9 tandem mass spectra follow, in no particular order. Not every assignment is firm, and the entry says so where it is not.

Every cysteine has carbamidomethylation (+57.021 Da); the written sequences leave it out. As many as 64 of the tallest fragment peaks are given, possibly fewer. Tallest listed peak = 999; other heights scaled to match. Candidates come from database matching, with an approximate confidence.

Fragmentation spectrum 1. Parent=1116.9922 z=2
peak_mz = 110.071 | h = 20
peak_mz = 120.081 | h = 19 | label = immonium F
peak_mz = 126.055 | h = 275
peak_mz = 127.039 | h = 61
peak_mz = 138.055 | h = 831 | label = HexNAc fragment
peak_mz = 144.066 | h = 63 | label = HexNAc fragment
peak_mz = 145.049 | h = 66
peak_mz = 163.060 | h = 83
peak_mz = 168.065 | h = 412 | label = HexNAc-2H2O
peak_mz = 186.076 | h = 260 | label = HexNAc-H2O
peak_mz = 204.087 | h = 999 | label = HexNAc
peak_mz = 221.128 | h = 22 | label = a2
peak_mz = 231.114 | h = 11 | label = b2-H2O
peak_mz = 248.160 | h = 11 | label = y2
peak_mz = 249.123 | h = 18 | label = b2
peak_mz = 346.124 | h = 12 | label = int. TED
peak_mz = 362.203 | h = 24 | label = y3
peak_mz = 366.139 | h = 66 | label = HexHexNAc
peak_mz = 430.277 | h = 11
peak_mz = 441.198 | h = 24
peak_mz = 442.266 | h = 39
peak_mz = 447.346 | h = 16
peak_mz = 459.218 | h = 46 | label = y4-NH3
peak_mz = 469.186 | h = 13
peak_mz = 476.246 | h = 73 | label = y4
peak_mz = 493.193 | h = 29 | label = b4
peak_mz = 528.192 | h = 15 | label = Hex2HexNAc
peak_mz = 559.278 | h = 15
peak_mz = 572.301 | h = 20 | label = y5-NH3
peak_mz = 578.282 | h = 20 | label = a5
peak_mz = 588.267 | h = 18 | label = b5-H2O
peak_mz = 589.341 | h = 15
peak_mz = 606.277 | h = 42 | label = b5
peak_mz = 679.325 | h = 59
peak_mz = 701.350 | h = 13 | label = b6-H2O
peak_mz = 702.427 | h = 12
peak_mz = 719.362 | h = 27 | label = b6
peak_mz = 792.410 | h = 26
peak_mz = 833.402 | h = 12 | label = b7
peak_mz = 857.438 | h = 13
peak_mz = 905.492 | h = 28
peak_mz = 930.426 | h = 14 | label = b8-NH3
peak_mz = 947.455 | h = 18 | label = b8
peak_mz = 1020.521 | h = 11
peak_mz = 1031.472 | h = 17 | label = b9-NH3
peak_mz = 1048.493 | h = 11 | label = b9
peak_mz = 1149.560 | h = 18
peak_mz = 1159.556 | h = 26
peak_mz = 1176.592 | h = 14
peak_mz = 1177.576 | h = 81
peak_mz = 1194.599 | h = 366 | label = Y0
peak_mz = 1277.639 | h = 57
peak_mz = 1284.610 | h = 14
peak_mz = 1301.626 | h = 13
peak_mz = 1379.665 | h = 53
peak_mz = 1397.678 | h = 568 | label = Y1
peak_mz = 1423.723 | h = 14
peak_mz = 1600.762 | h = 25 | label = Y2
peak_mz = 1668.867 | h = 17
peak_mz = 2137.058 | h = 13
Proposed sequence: FTEDLINNTK plus an N-glycan near 1038 Da; its composition is open
Match confidence: fairly high
Alternatives: n/a
Neutral mass: 2231.970 Da

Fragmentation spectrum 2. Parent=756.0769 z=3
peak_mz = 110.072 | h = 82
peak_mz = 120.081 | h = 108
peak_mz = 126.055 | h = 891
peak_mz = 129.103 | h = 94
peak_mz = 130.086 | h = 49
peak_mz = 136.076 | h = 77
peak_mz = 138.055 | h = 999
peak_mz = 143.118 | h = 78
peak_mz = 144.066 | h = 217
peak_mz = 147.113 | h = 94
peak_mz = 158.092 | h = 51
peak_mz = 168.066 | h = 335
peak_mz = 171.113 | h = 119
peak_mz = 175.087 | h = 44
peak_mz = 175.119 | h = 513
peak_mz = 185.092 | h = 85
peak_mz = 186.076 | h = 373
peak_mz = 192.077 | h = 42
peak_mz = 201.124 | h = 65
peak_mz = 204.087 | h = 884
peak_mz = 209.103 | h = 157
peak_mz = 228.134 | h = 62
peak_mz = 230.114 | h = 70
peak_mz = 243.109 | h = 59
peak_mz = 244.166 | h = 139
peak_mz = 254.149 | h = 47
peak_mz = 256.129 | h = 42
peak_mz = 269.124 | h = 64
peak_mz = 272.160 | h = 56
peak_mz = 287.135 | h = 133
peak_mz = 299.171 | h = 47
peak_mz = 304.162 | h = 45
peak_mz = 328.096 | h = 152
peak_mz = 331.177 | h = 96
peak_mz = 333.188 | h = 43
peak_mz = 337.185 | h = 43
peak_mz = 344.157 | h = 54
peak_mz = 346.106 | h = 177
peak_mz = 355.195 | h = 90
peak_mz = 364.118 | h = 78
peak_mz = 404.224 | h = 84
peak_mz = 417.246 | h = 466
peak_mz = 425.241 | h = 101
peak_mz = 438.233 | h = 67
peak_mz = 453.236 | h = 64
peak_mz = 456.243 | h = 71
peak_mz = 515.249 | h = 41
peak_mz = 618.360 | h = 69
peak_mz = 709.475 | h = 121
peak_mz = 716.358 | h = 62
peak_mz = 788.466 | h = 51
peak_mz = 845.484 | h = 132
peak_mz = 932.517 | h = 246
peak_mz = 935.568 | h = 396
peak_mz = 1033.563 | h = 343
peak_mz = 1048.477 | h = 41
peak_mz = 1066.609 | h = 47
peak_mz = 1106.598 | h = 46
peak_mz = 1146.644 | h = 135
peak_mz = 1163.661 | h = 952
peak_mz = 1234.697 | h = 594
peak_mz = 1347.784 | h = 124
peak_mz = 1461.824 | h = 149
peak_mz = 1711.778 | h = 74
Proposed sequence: not identified
Neutral mass: 2265.209 Da

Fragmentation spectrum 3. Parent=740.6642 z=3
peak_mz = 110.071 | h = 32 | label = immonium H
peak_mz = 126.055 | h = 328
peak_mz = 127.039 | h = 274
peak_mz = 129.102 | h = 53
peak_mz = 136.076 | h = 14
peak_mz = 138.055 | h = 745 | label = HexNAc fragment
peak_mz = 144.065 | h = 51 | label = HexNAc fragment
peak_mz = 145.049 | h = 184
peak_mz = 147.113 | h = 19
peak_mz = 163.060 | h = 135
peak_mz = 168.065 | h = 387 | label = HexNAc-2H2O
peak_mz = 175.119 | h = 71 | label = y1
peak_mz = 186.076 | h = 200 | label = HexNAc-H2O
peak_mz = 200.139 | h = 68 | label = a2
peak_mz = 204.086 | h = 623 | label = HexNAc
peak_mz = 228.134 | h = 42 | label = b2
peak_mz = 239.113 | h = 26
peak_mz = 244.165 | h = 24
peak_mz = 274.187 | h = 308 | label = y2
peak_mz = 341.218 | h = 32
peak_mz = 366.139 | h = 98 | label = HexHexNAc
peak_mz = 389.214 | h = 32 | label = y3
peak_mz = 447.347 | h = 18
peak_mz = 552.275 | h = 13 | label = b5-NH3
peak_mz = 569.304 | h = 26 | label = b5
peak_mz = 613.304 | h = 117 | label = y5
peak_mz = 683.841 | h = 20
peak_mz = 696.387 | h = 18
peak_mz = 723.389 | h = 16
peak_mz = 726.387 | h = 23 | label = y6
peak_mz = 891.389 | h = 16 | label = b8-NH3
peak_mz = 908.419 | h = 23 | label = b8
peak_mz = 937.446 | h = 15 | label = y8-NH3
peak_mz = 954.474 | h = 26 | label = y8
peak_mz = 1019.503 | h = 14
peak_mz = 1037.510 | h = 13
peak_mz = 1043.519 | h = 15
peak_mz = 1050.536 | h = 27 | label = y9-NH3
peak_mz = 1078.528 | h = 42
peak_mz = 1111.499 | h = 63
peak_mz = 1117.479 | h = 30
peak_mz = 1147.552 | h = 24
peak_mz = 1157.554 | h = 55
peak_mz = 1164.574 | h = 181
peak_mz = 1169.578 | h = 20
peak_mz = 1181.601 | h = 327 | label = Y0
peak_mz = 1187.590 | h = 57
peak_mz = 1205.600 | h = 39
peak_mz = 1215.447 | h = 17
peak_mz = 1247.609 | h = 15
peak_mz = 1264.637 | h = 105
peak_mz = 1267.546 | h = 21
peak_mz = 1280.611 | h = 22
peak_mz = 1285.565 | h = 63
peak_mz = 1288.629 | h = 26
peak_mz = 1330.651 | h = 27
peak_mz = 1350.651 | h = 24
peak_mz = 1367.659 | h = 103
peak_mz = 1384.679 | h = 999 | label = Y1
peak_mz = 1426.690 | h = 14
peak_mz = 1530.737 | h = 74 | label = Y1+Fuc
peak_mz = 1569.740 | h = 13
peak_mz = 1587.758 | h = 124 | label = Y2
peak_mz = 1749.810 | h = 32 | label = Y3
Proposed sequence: NLNN[+1038.3751]ISHDVR
Match confidence: fairly high
Alternatives: n/a
Backbone bonds with an ion: 6 of 9 | Neutral mass: 2218.971 Da | Order not shown by the fragments: N1-L2, S6-H7

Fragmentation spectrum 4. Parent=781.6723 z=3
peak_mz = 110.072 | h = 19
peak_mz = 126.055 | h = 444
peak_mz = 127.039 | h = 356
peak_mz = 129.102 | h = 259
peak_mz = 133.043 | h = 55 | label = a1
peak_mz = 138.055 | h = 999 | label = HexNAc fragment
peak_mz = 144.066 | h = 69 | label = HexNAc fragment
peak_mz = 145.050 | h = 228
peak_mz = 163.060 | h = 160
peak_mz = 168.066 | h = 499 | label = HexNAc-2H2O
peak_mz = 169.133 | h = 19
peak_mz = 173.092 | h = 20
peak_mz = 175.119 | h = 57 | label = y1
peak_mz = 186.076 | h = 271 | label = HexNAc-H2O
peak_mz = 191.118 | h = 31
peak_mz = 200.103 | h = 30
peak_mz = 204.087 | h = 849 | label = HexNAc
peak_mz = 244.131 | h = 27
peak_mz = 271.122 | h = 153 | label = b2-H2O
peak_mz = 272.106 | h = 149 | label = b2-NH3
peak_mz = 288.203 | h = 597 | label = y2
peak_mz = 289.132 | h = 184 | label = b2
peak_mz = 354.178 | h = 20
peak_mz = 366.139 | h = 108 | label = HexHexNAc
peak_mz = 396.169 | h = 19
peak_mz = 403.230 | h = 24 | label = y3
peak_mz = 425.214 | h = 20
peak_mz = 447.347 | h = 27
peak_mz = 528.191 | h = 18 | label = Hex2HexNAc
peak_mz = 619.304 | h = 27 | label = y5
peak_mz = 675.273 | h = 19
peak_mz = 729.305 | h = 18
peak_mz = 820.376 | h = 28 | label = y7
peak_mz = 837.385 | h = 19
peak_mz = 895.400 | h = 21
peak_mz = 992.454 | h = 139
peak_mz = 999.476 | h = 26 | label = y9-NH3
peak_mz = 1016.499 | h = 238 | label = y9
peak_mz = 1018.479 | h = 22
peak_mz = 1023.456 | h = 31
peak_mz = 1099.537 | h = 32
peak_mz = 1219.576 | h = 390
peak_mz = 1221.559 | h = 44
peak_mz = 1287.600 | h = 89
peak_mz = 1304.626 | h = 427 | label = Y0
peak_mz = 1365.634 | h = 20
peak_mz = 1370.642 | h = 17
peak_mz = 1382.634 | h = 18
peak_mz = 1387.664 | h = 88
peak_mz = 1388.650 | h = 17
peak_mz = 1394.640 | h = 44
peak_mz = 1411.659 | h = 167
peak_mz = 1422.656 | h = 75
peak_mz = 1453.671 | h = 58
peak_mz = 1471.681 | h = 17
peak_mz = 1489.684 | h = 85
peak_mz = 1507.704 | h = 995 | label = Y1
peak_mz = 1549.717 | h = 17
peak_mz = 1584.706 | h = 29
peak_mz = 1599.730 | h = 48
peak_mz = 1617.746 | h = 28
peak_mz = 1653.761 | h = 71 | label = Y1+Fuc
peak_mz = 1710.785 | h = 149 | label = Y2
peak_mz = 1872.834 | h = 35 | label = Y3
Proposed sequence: CKPVN[+1038.3751]SSEDIR
Match confidence: fairly high
Alternatives: n/a
Backbone bonds with an ion: 6 of 10 | Neutral mass: 2341.995 Da | Order not shown by the fragments: C1-K2, P3-V4, N5-S6, S7-E8

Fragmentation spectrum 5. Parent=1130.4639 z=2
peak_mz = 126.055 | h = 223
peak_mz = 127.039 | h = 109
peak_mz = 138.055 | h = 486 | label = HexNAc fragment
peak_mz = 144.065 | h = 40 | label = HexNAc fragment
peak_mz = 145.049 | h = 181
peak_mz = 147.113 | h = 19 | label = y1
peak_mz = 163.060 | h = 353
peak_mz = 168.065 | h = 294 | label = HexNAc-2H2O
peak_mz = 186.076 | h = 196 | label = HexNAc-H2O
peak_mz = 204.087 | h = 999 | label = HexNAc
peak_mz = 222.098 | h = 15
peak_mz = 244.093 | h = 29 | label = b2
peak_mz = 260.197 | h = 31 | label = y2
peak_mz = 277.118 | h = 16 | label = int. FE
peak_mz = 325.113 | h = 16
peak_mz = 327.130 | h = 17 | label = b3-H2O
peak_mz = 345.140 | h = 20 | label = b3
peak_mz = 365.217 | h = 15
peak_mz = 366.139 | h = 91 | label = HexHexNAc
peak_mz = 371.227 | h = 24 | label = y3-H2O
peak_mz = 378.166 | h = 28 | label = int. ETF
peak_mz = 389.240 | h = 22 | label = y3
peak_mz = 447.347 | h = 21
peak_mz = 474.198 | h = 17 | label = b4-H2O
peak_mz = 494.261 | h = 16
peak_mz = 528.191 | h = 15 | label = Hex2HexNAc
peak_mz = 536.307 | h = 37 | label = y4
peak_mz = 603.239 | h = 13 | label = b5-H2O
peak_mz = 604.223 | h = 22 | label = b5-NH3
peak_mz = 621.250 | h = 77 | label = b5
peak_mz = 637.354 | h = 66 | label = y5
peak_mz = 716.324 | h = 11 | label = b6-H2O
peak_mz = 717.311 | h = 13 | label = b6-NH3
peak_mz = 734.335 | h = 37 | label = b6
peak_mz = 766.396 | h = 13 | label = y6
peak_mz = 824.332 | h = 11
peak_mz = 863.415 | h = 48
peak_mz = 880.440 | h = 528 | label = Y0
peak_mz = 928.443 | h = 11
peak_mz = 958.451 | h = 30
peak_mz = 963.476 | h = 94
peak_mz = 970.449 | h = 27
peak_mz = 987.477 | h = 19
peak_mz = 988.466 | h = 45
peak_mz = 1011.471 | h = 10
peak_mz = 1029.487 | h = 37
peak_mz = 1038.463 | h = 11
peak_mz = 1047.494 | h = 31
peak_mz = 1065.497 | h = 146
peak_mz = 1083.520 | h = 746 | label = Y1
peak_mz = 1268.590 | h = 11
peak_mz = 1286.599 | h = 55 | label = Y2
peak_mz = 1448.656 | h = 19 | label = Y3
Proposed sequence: N[+1378.4757]ETFEIK with an M+1 precursor
Match confidence: fairly high
Alternatives: n/a
Backbone bonds with an ion: 6 of 6 | Neutral mass: 2258.913 Da (M+1 peak) | Order not shown by the fragments: none

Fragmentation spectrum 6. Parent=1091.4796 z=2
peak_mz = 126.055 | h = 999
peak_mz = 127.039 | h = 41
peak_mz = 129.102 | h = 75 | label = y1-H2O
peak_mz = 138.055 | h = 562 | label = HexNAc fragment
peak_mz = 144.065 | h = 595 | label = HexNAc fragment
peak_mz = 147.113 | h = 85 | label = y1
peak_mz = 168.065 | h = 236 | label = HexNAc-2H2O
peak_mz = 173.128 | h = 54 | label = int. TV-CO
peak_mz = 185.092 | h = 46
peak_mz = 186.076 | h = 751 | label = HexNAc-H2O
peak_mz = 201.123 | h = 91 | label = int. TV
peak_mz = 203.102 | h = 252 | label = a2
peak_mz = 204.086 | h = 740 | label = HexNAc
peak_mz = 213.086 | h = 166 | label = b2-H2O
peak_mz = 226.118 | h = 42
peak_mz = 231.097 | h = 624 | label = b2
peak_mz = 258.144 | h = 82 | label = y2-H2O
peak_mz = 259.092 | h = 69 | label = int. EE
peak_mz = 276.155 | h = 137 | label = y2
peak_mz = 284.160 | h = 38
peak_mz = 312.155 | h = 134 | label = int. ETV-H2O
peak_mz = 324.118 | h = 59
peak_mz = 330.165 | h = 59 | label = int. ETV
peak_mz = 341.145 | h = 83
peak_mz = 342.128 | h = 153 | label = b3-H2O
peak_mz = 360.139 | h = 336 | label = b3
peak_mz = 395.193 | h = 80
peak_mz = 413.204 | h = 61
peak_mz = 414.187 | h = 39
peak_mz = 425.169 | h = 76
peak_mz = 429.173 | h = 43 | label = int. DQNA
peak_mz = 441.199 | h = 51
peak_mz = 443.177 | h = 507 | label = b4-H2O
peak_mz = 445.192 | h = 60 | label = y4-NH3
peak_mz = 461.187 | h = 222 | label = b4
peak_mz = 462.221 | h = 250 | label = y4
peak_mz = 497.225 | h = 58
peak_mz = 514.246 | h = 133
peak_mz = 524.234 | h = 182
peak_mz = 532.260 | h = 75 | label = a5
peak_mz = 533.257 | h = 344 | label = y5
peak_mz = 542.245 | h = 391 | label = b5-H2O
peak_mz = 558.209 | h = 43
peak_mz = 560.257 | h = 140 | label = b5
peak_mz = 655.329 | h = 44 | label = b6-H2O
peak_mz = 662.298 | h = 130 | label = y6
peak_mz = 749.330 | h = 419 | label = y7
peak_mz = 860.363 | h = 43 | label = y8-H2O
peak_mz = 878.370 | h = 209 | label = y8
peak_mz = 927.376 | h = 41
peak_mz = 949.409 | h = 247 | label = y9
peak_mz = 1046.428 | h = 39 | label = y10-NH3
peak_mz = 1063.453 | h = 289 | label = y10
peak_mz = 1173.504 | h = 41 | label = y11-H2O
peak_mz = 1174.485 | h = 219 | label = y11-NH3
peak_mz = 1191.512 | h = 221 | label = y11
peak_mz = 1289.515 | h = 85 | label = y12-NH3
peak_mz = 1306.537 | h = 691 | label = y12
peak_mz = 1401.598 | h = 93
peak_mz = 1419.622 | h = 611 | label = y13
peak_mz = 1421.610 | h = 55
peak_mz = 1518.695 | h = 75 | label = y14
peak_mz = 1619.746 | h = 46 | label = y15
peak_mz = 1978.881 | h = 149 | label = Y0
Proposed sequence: TEETVIDQNAESEAGEEK plus O-linked sugar of composition HexNAc1 (+203.079 Da), site not determined
Match confidence: fairly high
Alternatives: n/a
Neutral mass: 2180.945 Da

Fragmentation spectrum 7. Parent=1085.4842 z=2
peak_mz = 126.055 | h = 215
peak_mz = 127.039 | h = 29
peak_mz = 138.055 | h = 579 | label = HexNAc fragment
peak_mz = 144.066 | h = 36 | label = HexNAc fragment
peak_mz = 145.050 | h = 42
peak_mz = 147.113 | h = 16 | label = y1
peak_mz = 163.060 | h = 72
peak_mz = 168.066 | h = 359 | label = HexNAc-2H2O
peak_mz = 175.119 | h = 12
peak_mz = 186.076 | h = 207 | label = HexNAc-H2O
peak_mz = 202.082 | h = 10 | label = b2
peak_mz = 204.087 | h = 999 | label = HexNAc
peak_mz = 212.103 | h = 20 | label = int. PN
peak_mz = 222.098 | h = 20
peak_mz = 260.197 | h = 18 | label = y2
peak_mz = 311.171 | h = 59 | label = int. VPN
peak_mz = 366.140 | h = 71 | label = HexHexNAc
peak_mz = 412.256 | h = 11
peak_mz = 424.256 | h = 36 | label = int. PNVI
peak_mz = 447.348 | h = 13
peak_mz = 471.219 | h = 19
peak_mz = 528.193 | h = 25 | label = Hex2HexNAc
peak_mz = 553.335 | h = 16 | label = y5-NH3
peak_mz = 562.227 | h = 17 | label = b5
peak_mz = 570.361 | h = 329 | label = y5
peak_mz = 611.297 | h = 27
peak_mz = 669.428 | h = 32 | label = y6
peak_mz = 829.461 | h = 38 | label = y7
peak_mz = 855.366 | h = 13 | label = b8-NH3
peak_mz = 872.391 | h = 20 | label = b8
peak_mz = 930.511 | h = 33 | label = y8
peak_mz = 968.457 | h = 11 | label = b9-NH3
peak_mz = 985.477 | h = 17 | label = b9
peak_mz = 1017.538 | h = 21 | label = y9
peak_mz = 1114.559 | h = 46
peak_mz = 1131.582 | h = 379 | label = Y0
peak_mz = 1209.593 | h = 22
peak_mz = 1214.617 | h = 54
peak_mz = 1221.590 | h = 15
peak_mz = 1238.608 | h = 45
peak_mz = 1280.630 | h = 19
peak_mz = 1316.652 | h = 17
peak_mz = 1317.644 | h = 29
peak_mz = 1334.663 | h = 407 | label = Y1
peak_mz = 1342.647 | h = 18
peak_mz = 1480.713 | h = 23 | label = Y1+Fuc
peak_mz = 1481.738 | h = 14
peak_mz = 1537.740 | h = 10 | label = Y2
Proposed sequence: N[+1038.3751]STCVPNVIK
Match confidence: fairly high
Alternatives: n/a
Backbone bonds with an ion: 7 of 9 | Protein's organism: Spodoptera frugiperda | Neutral mass: 2168.954 Da | Order not shown by the fragments: P6-V8

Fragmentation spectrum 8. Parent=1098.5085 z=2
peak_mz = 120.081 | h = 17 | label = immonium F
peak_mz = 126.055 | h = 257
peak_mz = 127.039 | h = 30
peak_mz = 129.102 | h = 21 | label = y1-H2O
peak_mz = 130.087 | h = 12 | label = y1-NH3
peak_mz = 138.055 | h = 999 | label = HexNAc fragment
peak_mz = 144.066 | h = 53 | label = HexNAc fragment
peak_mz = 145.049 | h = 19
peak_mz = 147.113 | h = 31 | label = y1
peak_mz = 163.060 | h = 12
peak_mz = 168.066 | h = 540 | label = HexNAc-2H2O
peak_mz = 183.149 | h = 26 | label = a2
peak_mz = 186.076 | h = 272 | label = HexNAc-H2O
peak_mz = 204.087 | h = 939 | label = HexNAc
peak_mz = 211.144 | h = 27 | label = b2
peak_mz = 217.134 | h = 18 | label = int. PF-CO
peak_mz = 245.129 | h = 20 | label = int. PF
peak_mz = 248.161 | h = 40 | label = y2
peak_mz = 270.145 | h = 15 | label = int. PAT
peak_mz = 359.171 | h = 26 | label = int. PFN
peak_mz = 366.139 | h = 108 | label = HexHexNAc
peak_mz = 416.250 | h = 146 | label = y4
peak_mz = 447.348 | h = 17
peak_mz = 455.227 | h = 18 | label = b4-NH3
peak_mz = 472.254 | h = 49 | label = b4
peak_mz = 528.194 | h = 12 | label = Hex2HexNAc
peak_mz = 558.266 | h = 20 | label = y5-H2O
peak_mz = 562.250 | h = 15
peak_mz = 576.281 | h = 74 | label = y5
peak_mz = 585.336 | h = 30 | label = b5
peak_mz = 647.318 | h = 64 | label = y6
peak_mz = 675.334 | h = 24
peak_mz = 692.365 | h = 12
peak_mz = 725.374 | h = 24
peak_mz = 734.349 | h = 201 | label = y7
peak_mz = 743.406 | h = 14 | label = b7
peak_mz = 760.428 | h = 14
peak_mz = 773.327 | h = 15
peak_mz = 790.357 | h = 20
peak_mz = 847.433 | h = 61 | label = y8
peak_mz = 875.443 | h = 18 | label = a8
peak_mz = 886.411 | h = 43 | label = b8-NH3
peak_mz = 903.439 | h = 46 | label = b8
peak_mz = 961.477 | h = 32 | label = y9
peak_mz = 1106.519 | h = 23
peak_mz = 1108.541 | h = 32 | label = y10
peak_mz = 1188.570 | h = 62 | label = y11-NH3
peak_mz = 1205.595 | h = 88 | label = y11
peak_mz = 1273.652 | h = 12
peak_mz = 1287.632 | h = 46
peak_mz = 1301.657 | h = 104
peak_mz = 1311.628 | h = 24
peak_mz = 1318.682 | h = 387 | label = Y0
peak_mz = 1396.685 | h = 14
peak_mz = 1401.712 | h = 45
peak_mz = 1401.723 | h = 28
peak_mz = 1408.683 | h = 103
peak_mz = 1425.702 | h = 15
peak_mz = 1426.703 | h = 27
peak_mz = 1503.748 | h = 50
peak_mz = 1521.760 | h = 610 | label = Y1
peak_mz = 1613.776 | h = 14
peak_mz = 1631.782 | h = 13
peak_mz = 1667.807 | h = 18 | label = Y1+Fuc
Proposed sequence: IPFN[+876.3223]ISACPATK with an M+1 precursor
Match confidence: fairly high
Alternatives: n/a
Backbone bonds with an ion: 10 of 11 | Protein's organism: Spodoptera frugiperda | Neutral mass: 2195.002 Da (M+1 peak) | Order not shown by the fragments: P9-A10

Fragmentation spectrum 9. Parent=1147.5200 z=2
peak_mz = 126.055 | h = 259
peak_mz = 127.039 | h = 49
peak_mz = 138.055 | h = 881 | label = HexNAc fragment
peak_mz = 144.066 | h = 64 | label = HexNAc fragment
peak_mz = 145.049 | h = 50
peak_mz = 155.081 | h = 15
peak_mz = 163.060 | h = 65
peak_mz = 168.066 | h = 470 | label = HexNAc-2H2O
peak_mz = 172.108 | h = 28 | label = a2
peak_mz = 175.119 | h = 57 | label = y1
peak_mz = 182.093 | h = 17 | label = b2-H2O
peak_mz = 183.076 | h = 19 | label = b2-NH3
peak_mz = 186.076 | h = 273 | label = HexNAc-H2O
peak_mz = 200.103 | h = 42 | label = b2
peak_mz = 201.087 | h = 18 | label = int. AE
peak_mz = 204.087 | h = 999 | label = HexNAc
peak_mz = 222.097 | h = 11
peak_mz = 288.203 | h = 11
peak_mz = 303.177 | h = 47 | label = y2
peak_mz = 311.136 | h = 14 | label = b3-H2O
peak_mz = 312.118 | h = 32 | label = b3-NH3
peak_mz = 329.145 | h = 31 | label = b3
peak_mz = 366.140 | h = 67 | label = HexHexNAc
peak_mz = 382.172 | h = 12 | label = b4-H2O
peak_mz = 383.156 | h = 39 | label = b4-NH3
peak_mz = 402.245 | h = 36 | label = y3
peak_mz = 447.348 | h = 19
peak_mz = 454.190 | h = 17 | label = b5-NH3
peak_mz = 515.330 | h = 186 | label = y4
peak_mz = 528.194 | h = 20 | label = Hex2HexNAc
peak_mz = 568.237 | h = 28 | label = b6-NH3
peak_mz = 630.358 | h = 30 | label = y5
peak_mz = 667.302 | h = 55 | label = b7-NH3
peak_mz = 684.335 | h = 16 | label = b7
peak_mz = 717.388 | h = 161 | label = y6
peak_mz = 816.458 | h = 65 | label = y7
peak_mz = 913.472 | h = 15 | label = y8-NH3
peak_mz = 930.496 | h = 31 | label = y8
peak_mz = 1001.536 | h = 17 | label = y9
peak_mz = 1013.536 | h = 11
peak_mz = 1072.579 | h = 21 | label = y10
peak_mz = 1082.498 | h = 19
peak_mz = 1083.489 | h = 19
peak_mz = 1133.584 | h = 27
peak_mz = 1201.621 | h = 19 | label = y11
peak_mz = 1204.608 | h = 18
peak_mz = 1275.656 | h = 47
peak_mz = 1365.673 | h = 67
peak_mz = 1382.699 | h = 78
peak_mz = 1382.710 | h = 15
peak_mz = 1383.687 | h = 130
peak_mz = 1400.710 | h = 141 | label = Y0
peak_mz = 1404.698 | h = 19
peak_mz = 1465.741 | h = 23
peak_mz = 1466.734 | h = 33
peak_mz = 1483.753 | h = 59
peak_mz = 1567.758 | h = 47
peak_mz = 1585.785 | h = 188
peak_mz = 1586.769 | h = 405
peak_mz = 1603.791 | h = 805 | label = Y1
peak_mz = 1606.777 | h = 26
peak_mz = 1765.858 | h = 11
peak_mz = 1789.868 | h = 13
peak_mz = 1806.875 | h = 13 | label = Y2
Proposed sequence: QAEAAN[+892.3172]VSDLVQR with an M+1 precursor
Match confidence: fairly high
Alternatives: n/a
Backbone bonds with an ion: 11 of 12 | Neutral mass: 2293.025 Da (M+1 peak) | Order not shown by the fragments: Q1-A2

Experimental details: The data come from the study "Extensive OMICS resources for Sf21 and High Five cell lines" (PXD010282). The study covers Spodoptera frugiperda and Trichoplusia ni. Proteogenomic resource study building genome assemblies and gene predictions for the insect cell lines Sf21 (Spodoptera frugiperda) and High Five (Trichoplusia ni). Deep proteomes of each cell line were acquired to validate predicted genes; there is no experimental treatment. The peptides come from proteins digested with trypsin. These are deconvoluted peaks, so an ion of higher charge, the precursor included, can appear at its 1+ m/z.